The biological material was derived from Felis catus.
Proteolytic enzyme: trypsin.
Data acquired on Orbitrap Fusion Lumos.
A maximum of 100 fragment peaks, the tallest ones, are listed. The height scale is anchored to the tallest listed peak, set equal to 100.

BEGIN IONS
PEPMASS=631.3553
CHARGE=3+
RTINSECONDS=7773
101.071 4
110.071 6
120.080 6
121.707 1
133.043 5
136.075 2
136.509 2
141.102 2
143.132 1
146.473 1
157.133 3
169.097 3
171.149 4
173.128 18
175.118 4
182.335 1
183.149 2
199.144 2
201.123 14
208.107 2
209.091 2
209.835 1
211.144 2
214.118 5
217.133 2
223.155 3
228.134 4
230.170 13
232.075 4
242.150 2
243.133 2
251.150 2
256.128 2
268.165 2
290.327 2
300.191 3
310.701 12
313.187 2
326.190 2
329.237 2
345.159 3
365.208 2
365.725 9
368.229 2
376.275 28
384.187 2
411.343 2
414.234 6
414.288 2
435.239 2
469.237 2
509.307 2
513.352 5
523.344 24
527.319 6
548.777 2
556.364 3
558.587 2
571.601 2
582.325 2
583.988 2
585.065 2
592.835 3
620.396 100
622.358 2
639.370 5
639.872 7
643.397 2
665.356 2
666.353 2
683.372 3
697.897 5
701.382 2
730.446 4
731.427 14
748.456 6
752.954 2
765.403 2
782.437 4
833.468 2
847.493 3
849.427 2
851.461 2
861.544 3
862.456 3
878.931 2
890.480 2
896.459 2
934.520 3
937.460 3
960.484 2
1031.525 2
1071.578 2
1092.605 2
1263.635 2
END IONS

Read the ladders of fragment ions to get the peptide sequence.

For the precursor at m/z 631.3553 in charge state 3+, the neutral mass is 1891.044 Da.

y-ion ladder, read starting at the C-terminus, from H2O plus a proton (19.018):
y1 376.275: +357.257 = K(+229.16)
y2 523.344: +147.069 = F
y3 620.396: +97.052 = P
y4 748.456: +128.060 = Q
y5 861.544: +113.088 = L/I
y7 1092.605: +231.061 = a gap consistent with A + C(+57.02)
Beyond the last y ion, up to the whole peptide (MH+): 799.45 = residues left unassigned

Stepping through the b ions from the N-terminus, beginning from a proton (1.007):
b2 201.123: +200.116 = a gap consistent with L/I + S, or T + V
b3 300.191: +99.068 = V
b4 414.234: +114.043 = N
b5 527.319: +113.085 = L/I
b7 701.382: +174.063 = a mass that would fit S + S
b9 960.484: +259.102 = a gap consistent with C(+57.02) + V, or M + Q
b10 1031.525: +71.041 = A

Between the cleavages of b 701.382 and y 1092.605, by the precursor mass: 99.07 = V
Between the cleavages of b 960.484 and y 1092.605, by the precursor mass: 160.03 = C(+57.02)

The steps fix [gap 200.116]VNL[gap 174.063]VC[Carbamidomethyl]ALQPFK[TMT6plex], where a mass stands for residues that they leave open. Leu and Ile weigh the same, so both are written L.

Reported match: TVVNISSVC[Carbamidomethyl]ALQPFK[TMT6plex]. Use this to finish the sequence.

200.116 = TV (calculated 200.116)
174.063 = SS (calculated 174.064)
Whole peptide: calculated 1891.044 Da, measured 1891.044.

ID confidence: firm
Fragment assignments:
376.275 → y1
523.344 → y2
620.396 → y3
310.701 → y3++
748.456 → y4
861.544 → y5
1092.605 → y7
683.372 → y10++
201.123 → b2
300.191 → b3
414.234 → b4
527.319 → b5
701.382 → b7
960.484 → b9
1031.525 → b10
730.446 → y4-H2O
731.427 → y4-NH3
509.307 → b5-H2O
782.437 → b8-H2O
173.128 → a2
171.149 → int(VV-CO)
199.144 → int(VV)
214.118 → int(VN)
228.134 → int(NI)
232.075 → int(C[Carbamidomethyl]A)
242.150 → int(LQ)
313.187 → int(VVN)
345.159 → int(C[Carbamidomethyl]AL)
101.071 → immonium Q
120.080 → immonium F
133.043 → immonium C(cam)
230.170 → whole tag